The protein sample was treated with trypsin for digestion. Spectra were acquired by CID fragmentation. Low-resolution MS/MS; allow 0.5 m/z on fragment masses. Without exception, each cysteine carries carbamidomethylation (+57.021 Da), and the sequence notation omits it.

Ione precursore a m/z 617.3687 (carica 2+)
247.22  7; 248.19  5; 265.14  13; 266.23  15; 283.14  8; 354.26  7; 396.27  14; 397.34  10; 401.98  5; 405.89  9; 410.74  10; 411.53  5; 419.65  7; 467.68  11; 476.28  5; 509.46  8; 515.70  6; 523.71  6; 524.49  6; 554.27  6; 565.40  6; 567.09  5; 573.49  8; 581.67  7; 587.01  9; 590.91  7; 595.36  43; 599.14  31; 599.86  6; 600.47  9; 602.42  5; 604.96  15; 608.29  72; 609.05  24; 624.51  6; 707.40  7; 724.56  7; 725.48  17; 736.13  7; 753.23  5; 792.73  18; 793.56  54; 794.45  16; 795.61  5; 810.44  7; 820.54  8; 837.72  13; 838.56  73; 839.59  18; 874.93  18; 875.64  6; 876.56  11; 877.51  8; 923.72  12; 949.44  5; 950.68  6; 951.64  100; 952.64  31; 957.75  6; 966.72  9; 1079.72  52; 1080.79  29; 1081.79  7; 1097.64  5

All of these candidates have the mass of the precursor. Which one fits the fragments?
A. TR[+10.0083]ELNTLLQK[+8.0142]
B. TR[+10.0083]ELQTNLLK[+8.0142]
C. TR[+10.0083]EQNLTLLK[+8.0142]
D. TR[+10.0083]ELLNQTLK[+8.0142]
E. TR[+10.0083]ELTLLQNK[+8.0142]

Option: A; peptide: TR[+10.0083]ELNTLLQK[+8.0142]. The b and y ions that match come to 15 for A, 7 for B, 7 for C, 7 for D and 7 for E.

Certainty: 0.99
Peaks accounted for: {"y2": 283.14, "y3": 396.27, "y4": 509.46, "y6": 724.56, "y7": 837.72, "y8": 966.72, "y9(2+)": 567.09, "b3": 397.34, "b5": 624.51, "b6": 725.48, "b7": 838.56, "b8": 951.64, "b9": 1079.72, "y2-NH3": 266.23, "prec-H2O(2+)": 608.29, "b7 M+1": 839.59, "b8 M+1": 952.64, "b9 M+1": 1080.79}